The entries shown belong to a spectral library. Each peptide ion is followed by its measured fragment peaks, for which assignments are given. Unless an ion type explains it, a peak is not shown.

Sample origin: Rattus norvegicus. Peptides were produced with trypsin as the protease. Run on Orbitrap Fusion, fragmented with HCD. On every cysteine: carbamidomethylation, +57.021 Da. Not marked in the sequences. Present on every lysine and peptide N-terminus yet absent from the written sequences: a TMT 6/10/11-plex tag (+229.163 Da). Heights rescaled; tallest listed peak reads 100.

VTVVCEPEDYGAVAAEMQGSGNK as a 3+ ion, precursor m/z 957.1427
136.076 / 19 "immonium Y"
143.081 / 3 "internal AA"
143.118 / 3 "internal AV-CO"
171.113 / 3 "internal AV"
199.108 / 6 "internal EP-CO"
201.087 / 3 "internal AE"
209.092 / 3 "internal EP-H2O"
221.092 / 4 "internal YG"
227.103 / 12 "internal EP"
230.170 / 48 "tag ion"
251.103 / 7 "internal DY-CO"
260.106 / 4 "internal VC"
272.124 / 4 "internal AAE"
279.098 / 3 "internal DY"
290.081 / 5 "internal CE"
292.129 / 3 "internal YGA"
301.244 / 6 "a1"
324.119 / 4 "internal PED-H2O"
329.239 / 14 "b1"
336.119 / 5 "internal DYG"
342.130 / 57 "internal PED"
376.277 / 18 "y1"
407.157 / 3 "internal DYGA"
412.276 / 3 "b2-H2O"
430.287 / 23 "b2"
490.320 / 8 "y2"
501.361 / 9 "a3"
505.193 / 4 "internal PEDY"
511.345 / 6 "b3-H2O"
529.356 / 46 "b3"
547.341 / 19 "y3"
562.215 / 11 "internal PEDYG"
600.429 / 4 "a4"
628.424 / 61 "b4"
633.252 / 3 "internal PEDYGA"
634.373 / 14 "y4"
691.395 / 41 "y5"
760.460 / 9 "a5"
788.455 / 36 "b5"
801.442 / 3 "y6-H2O"
802.427 / 9 "y6-NH3"
819.453 / 12 "y6"
889.502 / 16 "a6"
917.497 / 100 "b6"
950.494 / 12 "y7"
1079.536 / 7 "y8"
1143.592 / 7 "b8"
1150.573 / 8 "y9"
1221.610 / 7 "y10"
1240.608 / 4 "b9-H2O"
1258.619 / 23 "b9"
Match confidence: 99%

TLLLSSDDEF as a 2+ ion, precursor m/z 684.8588
120.081 / 41 "immonium F"
147.076 / 3 "internal SS-CO"
157.061 / 5 "internal SS-H2O"
166.086 / 14 "y1"
175.071 / 5 "internal SS"
185.056 / 9 "internal SD-H2O"
201.123 / 1 "internal LS"
203.066 / 8 "internal SD"
217.082 / 4 "internal DE-CO"
230.170 / 11 "tag ion"
231.061 / 4 "internal DD"
245.077 / 10 "internal DE"
272.088 / 5 "internal SSD-H2O"
277.118 / 11 "y2-H2O"
290.099 / 3 "internal SSD"
300.083 / 3 "internal SDD-H2O"
303.223 / 4 "a1"
318.093 / 8 "internal SDD"
331.218 / 20 "b1"
342.094 / 2 "internal DDE-H2O"
360.104 / 2 "internal DDE"
405.126 / 5 "internal SSDD"
416.308 / 8 "a2"
426.292 / 4 "b2-H2O"
444.303 / 58 "b2"
529.392 / 12 "a3"
539.378 / 1 "b3-H2O"
557.387 / 100 "b3"
642.476 / 5 "a4"
670.471 / 45 "b4"
729.508 / 3 "a5"
739.493 / 10 "b5-H2O"
757.503 / 15 "b5"
816.540 / 2 "a6"
826.525 / 3 "b6-H2O"
844.535 / 2 "b6"
941.552 / 1 "b7-H2O"
959.562 / 9 "b7"
1056.576 / 1 "b8-H2O"
1074.588 / 18 "b8"
1203.630 / 1 "b9"
Match confidence: 99%